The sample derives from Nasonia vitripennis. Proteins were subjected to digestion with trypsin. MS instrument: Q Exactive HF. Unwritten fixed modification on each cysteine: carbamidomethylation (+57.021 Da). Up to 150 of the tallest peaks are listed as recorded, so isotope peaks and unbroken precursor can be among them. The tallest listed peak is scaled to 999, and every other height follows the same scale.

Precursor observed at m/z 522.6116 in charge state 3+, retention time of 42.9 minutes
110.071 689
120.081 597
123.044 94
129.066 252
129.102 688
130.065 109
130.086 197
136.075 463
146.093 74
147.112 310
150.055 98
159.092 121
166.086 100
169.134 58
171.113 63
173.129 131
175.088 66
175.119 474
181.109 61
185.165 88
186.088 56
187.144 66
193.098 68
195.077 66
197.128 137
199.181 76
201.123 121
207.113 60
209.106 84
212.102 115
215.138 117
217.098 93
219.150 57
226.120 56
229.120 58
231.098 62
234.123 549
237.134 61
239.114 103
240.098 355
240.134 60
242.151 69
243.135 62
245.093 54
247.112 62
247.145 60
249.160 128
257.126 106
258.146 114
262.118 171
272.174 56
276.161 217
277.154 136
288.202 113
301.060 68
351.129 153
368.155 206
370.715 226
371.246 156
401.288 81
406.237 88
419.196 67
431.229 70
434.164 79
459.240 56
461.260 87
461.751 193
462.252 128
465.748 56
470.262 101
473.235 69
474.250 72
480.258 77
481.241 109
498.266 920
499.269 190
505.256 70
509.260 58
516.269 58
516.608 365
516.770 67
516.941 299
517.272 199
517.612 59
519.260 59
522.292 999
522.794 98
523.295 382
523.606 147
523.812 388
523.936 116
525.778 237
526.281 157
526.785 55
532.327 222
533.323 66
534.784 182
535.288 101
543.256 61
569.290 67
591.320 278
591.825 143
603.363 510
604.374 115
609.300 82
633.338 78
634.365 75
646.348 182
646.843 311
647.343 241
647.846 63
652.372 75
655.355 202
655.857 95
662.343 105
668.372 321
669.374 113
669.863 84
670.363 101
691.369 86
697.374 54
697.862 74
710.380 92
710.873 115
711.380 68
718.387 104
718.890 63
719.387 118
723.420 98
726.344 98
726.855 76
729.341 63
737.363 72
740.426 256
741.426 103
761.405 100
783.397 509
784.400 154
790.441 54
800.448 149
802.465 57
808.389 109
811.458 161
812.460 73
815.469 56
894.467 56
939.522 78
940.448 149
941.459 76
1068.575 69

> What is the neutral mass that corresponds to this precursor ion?
A neutral mass of 1564.813 Da follows from (m/z − 1.00728) × 3.

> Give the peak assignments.
175.119,y1 +R
288.202,y2 +L
401.288,y3 +L
532.327,y4 +M
603.363,y5 +A
740.426,y6 +H
370.715,y6^2
811.458,y7 +A
406.237,y7^2
939.522,y8 +Q
470.262,y8^2
1068.575,y9 +E
534.784,y9^2
591.320,y10^2 +L
655.355,y11^2 +Q
719.387,y12^2 +Q
257.126,b2 +QQ
498.266,b4 +QL
461.751,y8-NH3^2
525.778,y9-H2O^2
646.348,y11-H2O^2
646.843,y11-NH3^2
710.380,y12-H2O^2
710.873,y12-NH3^2
239.114,b2-H2O
240.098,b2-NH3
368.155,b3-NH3
480.258,b4-H2O
481.241,b4-NH3
609.300,b5-H2O
737.363,b6-H2O
808.389,b7-H2O
473.235,b8-H2O^2
516.608,precursor-H2O^3
215.138,internal LE-CO
242.151,internal QL
243.135,internal LE
110.071,immonium H
462.252,y8-NH3^2+i
499.269,b4+i
516.941,precursor-H2O^3+i
517.272,precursor-H2O^3+2i
517.612,precursor-H2O^3+3i
526.281,y9-H2O^2+i
526.785,y9-H2O^2+2i
535.288,y9^2+i
591.825,y10^2+i
647.343,y11-NH3^2+i
647.846,y11-NH3^2+2i
655.857,y11^2+i
711.380,y12-NH3^2+i
741.426,y6+i
812.460,y7+i

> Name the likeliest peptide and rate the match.
QQQLEQAHAMLLR - 0.99

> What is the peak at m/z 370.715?
Ion: y6^2. m/z: 370.715. Corresponds to the last 6 residues (HAMLLR), charge 2+.

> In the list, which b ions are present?
b2 and b4.

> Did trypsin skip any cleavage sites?
Zero missed sites.

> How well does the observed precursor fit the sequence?
The m/z calculates to 522.6121, so the error is -0.9 ppm.